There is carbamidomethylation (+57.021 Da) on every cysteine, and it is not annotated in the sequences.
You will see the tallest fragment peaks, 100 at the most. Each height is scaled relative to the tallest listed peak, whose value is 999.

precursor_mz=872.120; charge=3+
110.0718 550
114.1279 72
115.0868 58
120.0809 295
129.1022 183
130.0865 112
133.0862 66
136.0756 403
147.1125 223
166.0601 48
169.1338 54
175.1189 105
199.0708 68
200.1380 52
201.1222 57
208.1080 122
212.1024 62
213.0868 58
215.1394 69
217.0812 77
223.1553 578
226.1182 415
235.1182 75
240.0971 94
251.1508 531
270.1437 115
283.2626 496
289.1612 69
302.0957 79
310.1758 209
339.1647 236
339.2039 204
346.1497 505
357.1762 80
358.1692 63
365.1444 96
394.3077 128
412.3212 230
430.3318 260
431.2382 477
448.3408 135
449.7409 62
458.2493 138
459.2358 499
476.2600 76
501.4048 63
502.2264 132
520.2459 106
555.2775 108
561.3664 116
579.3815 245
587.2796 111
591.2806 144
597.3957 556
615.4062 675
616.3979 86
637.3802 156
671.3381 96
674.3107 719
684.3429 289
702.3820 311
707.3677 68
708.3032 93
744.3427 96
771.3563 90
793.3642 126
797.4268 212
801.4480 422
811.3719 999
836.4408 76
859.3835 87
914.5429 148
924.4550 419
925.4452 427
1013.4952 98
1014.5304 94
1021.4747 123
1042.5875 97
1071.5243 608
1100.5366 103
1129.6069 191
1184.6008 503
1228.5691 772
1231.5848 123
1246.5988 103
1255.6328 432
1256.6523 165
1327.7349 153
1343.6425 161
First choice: QPHLPQITDSELALFLHSNYYK
Match probability: 99%
Modifications: none; Molecular formula: C121H180N30O35; Intensity explained: 54%; Backbone bonds with an ion: 13 of 21; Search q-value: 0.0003; Species: Apis mellifera
Ions assigned: 811.37 = y6, 674.31 = y5, 1071.52 = y8, 223.16 = internal HL-CO, 110.07 = imm H, 251.15 = internal HL, 346.15 = b3-NH3, 1184.60 = y9, 459.24 = b4-NH3, 1255.63 = y10, 924.46 = y7, 226.12 = b2, 136.08 = imm Y, 120.08 = imm F, 684.34 = b6-NH3, 147.11 = y1, 797.43 = b7-NH3, 310.18 = y2, 339.20 = internal LPQ, 129.10 = y1-H2O, 458.25 = b8(2+), 793.36 = y6-H2O, 208.11 = b2-H2O, 130.09 = y1-NH3, 587.28 = y4, 555.28 = internal PQITD, 1100.54 = b10-NH3, 1246.60 = b11, 1013.50 = b9-NH3, 671.34 = b12-H2O(2+), 365.14 = internal SNY, 1014.53 = b18(2+), 217.08 = internal TD, 476.26 = b4, 235.12 = internal PH, 215.14 = internal IT, 199.07 = internal TD-H2O, 449.74 = b8-NH3(2+)

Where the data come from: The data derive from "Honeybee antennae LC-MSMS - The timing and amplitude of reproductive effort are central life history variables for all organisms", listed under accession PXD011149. The sample analysed here came from Apis mellifera. The digestion used trypsin. Data acquired on Q Exactive.